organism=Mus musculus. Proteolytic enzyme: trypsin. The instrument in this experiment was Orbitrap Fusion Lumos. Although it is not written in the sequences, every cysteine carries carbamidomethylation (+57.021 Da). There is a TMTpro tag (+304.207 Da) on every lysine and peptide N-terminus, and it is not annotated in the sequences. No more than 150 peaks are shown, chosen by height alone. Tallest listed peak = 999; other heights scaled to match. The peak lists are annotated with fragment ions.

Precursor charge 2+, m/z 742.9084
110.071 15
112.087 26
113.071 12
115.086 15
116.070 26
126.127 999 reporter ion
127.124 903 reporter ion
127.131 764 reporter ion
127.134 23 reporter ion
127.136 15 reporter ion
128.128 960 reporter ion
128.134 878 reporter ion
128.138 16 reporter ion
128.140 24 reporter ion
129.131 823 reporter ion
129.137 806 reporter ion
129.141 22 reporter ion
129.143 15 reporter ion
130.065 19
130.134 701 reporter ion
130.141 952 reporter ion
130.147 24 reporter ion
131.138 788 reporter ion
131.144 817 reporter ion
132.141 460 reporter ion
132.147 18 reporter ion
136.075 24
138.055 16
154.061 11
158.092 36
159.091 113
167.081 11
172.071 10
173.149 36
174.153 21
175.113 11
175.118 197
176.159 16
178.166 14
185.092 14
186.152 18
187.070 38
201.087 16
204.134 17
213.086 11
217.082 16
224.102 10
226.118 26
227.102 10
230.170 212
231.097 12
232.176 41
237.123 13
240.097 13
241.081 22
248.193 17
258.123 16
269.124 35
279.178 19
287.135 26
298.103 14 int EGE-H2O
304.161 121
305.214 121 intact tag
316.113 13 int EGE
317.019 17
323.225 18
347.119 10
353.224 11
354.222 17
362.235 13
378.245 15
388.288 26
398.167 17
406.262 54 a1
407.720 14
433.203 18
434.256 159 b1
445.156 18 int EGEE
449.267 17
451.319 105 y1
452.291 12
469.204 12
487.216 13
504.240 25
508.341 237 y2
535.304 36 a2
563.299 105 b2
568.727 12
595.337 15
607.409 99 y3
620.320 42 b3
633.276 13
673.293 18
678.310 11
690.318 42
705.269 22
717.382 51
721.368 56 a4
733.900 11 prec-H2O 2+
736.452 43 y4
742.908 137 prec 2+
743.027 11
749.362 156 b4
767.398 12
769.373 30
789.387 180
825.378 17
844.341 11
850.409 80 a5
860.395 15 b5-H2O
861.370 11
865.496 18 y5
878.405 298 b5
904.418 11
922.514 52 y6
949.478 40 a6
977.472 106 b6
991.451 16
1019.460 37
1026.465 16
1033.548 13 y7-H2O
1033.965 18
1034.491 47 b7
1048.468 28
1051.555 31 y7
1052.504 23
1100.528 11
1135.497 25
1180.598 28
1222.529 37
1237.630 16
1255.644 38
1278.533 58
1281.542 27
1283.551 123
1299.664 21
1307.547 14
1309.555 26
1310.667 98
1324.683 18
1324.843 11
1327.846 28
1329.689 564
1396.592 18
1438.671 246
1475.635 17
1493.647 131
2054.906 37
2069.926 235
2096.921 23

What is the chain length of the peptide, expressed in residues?
Its length is 8 residues.

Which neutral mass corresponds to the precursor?
Computed: 1483.802 Da. Method: (m/z − 1.00728) × 2.

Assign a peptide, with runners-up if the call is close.
EEGEEVGK (very strong)

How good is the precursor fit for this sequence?
The calculated m/z comes out at 742.9080, for an error of +0.5 ppm.